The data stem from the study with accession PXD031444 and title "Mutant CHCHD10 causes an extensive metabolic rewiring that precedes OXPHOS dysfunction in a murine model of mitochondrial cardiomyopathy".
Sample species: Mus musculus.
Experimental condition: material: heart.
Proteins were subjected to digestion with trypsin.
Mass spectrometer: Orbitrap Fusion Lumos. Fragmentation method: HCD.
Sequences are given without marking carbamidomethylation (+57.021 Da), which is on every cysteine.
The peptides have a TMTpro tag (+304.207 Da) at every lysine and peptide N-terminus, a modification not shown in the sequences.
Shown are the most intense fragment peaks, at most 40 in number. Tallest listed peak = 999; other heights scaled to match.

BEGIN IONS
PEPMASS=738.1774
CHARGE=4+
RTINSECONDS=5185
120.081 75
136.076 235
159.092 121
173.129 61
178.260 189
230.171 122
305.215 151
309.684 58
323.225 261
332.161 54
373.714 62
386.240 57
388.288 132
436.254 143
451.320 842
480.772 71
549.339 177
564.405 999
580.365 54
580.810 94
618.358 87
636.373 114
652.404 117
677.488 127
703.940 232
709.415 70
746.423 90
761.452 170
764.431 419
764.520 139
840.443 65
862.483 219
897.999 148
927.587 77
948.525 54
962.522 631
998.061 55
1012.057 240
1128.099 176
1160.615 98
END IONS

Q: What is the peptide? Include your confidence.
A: MLSQPLKDSDAEVYSIIK
ID confidence: 99%

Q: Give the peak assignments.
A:
mz,ion
136.076,imm(Y)
305.215,tag ion
436.254,b1
451.320,y1
549.339,b2
564.405,y2
618.358,b3-H2O
636.373,b3
677.488,y3
703.940,b7++
746.423,b4-H2O
761.452,b8++
764.431,b4
764.520,y4
862.483,b10++
897.999,b11++
927.587,y5
962.522,b12++
1012.057,b13++
1128.099,b15-H2O++

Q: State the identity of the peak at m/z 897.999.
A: That's b11++ at m/z 897.999, in other words the first 11 residues (MLSQPLKDSDA), charge 2+.

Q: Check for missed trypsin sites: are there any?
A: 1 missed, following K7.

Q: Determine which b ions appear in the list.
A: b1, b2, b3, b4, b7, b8, b10, b11, b12 and b13.

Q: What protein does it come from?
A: Serine hydroxymethyltransferase, cytosolic (Shmt1, P50431), residues 15 to 32.